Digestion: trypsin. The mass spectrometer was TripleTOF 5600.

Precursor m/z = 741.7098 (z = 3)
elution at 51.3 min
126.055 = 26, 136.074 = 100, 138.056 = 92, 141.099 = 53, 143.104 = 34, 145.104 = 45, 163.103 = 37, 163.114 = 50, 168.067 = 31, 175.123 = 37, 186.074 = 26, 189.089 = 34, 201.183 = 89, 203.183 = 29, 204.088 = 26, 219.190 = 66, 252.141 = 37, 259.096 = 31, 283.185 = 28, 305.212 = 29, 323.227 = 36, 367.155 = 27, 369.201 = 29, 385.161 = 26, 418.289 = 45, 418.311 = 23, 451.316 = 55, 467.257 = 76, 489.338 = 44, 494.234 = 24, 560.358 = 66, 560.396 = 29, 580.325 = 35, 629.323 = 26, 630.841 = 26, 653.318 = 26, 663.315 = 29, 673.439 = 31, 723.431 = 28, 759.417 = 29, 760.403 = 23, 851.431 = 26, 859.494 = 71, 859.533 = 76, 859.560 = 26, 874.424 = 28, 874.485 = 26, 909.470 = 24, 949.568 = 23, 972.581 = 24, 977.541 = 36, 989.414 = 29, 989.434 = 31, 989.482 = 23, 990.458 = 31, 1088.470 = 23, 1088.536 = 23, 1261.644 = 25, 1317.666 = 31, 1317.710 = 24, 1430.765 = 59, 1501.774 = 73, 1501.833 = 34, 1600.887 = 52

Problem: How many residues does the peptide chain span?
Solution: Peptide length = 18 residues.

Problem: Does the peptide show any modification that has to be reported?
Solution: Affirmative: an iTRAQ 8-plex tag on the N-terminus and deamidation on N10.

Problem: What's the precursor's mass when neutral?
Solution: 2222.108 Da, calculated as (m/z − 1.00728) × 3.

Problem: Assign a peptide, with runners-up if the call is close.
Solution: [+304.2054]-LAALADLYVN[+0.9840]DAFGTAHR, strong

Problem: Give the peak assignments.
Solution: 136.074 Imm-Y; 175.123 y1; 305.212 tag ion; 418.289 b1; 467.257 y4-NH3; 489.338 b2; 560.358 b3; 673.439 b4; 759.417 y7; 859.533 b6; 874.424 y8; 972.581 b7; 989.434 y9; 1088.536 y10

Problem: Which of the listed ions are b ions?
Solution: b1, b2, b3, b4, b6 and b7.

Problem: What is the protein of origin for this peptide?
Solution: Phosphoglycerate kinase (Ahy_B08g090730, A0A444Y0K3), residues 220 to 237; number of other genes with the same peptide: 1.